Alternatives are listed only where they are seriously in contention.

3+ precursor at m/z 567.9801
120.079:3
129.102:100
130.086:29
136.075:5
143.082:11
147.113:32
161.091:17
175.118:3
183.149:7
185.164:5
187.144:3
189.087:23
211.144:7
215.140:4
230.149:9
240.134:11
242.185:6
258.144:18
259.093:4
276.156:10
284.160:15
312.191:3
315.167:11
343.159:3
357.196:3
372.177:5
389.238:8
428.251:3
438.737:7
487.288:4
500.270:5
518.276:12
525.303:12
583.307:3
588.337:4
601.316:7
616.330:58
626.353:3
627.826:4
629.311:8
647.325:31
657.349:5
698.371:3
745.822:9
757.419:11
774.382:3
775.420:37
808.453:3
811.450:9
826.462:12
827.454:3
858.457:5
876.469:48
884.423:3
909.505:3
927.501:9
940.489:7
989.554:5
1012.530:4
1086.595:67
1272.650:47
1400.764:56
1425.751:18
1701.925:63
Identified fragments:
y1-H2O: 129.102
y9: 1086.595
precursor: 1701.925
b6: 616.330
y12: 1400.764
y7: 876.469
y11: 1272.650
y6: 775.420
y1: 147.113
y5: 647.325
y1-NH3: 130.086
b2: 189.087
y2-H2O: 258.144
a2: 161.091
b3-H2O: 284.160
y4: 518.276
b8: 826.462
y13(2+): 757.419
y5-H2O(2+): 315.167
y2: 276.156
b9: 927.501
int(TK): 230.149
y5-H2O: 629.311
y3: 389.238
int(PL-CO): 183.149
int(PL): 211.144
y7(2+): 438.737
int(IK): 242.185
y7-H2O: 858.457
y8: 989.554
b12(2+): 657.349
y4-H2O: 500.270
int(EEI): 372.177
b5: 487.288
a6: 588.337
y11-H2O(2+): 627.826
int(TI): 215.140
int(EE): 259.093
int(TI-CO): 187.144
int(PLT): 312.191
b9-H2O: 909.505
b7(2+): 357.196
int(PLTKEE): 698.371
b8-H2O: 808.453
int(IKGE): 428.251
Assignment: STIKGEPLTKEEIEK 0.99
Formula: C74H128N18O27
Calculated monoisotopic mass: 1700.9196 Da
Explained intensity: 87%
Source protein: Phosphoketolase (SMACR_06396, A0A8S8ZI62)
Observed mass: 1700.918 Da
Order taken from the database: S1-T2

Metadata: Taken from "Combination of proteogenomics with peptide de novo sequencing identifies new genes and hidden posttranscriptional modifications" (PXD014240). Sample: Sordaria macrospora. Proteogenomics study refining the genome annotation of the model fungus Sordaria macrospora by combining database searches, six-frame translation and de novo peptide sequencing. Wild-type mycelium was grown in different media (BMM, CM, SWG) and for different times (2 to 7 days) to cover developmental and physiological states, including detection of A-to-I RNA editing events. Recorded for this sample: strain: R19027 (wild type); genotype: wild type; genome: PRJNA391581; material: mycelium; time: 7 days; medium: BMM liquid medium; method: trypsin digestion, pH 8. Cleavage enzyme: trypsin.